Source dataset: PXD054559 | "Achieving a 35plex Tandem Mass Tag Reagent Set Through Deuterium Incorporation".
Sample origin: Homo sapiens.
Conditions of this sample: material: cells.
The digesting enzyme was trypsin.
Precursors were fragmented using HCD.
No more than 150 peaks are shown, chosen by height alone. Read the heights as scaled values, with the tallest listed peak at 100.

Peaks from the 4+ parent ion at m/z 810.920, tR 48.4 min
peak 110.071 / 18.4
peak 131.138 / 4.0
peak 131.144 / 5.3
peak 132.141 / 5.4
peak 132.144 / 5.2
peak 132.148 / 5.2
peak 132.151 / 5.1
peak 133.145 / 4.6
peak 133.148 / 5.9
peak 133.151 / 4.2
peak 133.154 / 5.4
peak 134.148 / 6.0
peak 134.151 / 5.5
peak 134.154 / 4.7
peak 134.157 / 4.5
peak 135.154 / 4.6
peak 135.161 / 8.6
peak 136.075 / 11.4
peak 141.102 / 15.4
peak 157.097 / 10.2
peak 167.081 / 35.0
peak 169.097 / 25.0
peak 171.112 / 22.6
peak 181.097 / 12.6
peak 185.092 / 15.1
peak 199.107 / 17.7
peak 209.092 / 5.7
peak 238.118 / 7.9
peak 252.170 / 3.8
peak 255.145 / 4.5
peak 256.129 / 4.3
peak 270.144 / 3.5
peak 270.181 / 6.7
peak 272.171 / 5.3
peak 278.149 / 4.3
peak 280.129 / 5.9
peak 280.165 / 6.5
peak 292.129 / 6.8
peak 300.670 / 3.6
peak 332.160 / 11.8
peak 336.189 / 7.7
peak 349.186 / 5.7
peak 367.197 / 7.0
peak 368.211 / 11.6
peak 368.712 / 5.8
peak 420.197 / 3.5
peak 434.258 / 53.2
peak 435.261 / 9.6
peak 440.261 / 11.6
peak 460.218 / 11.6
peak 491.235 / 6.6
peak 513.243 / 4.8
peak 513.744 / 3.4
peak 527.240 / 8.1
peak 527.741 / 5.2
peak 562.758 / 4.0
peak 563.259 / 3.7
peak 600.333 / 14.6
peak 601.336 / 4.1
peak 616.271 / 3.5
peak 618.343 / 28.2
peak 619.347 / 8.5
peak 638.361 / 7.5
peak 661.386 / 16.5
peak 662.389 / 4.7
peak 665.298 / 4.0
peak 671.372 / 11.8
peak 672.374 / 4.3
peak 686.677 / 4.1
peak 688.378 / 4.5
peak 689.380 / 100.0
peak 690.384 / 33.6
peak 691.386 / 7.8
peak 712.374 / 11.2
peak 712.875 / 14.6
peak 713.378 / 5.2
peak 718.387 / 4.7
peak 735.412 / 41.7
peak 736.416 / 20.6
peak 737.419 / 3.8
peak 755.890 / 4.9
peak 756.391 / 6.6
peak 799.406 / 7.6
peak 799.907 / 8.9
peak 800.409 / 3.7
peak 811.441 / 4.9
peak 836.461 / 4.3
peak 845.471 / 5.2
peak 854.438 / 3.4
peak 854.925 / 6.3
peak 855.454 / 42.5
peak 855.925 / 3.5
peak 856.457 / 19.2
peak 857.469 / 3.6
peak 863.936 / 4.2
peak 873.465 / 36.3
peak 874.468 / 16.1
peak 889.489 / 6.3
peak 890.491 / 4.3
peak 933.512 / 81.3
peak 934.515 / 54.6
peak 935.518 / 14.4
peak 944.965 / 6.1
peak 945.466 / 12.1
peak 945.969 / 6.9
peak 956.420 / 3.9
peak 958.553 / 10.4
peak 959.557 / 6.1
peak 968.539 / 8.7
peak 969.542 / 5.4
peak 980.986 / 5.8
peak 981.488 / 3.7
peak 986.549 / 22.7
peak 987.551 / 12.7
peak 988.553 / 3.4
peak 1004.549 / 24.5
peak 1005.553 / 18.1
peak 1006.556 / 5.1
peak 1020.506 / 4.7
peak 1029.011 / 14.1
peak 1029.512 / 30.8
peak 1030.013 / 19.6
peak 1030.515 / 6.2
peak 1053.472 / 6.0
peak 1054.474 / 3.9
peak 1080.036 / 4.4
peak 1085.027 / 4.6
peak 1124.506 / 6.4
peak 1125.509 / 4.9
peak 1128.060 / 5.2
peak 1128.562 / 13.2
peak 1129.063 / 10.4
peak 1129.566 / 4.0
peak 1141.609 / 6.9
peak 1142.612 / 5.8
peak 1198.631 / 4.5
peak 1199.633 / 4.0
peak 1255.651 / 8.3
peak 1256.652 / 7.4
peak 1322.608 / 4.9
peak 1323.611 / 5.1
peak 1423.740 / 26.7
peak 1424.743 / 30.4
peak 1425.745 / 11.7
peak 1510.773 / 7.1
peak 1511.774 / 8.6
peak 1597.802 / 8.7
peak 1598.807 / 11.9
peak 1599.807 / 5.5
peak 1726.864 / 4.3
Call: [+304.2071]-EPSAPSIPTPAYQSSPAGGHAPTPPTPAPR
Match probability: 0.99
Intensity explained: 89%; From protein: Programmed cell death 6-interacting protein (PDCD6IP, Q8WUM4); Species: Homo sapiens; Residues the ladder does not order: P2-S3, P5-S6, P8-T9, P10-A11, Y12-Q13, P16-A17, P25-T26, P27-A28, P29-R30
Peaks accounted for: 272.171 is y2; 440.261 is y4; 638.361 is y6; 735.412 is y7; 368.211 is y7 2+; 836.461 is y8; 933.512 is y9; 1004.549 is y10; 1141.609 is y11; 1198.631 is y12; 1255.651 is y13; 1423.740 is y15; 712.374 is y15 2+; 1510.773 is y16; 755.890 is y16 2+; 1597.802 is y17; 799.406 is y17 2+; 944.965 is y19 2+; 1029.011 is y21 2+; 1128.060 is y23 2+; 434.258 is b1; 618.343 is b3; 689.380 is b4; 873.465 is b6; 986.549 is b7; 255.145 is y2-NH3; 718.387 is y7-NH3; 854.438 is y18-H2O 2+; 854.925 is y18-NH3 2+; 1020.506 is y21-NH3 2+; 600.333 is b3-H2O; 671.372 is b4-H2O; 855.454 is b6-H2O; 968.539 is b7-H2O; 661.386 is a4; 845.471 is a6; 958.553 is a7; 141.102 is internal AP-CO; 157.097 is internal PS-CO; 167.081 is internal PS-H2O; 169.097 is internal AP; 171.112 is internal PT-CO; 181.097 is internal PT-H2O; 185.092 is internal PS; 199.107 is internal PT; 238.118 is internal PSA-H2O; 256.129 is internal PSA; 270.144 is internal TPA; 292.129 is internal YQ; 332.160 is internal PAY; 367.197 is internal PTPA; 420.197 is internal PAGGH; 460.218 is internal PAYQ; 491.235 is internal PAGGHA; 110.071 is imm. H; 136.075 is imm. Y; 131.138 is tag reporter; 131.144 is tag reporter; 132.141 is tag reporter; 132.144 is tag reporter; 132.148 is tag reporter; 132.151 is tag reporter; 133.145 is tag reporter; 133.148 is tag reporter; 133.151 is tag reporter; 133.154 is tag reporter; 134.148 is tag reporter; 134.151 is tag reporter; 134.154 is tag reporter; 134.157 is tag reporter; 135.154 is tag reporter; 135.161 is tag reporter; 368.712 is y7 2+ 13C; 435.261 is b1 13C; 601.336 is b3-H2O 13C; 619.347 is b3 13C; 662.389 is a4 13C; 672.374 is b4-H2O 13C; 690.384 is b4 13C; 691.386 is b4 13C2; 712.875 is y15 2+ 13C; 713.378 is y15 2+ 13C2; 736.416 is y7 13C; 737.419 is y7 13C2; 756.391 is y16 2+ 13C; 799.907 is y17 2+ 13C; 800.409 is y17 2+ 13C2; 856.457 is b6-H2O 13C; 874.468 is b6 13C; 934.515 is y9 13C; 935.518 is y9 13C2; 945.466 is y19 2+ 13C; 945.969 is y19 2+ 13C2; 959.557 is a7 13C; 969.542 is b7-H2O 13C; 987.551 is b7 13C; 988.553 is b7 13C2; 1005.553 is y10 13C; 1006.556 is y10 13C2; 1029.512 is y21 2+ 13C; 1030.013 is y21 2+ 13C2; 1030.515 is y21 2+ 13C3; 1128.562 is y23 2+ 13C; 1129.063 is y23 2+ 13C2; 1129.566 is y23 2+ 13C3; 1142.612 is y11 13C; 1199.633 is y12 13C; 1256.652 is y13 13C; 1424.743 is y15 13C; 1425.745 is y15 13C2; 1511.774 is y16 13C; 1598.807 is y17 13C; 1599.807 is y17 13C2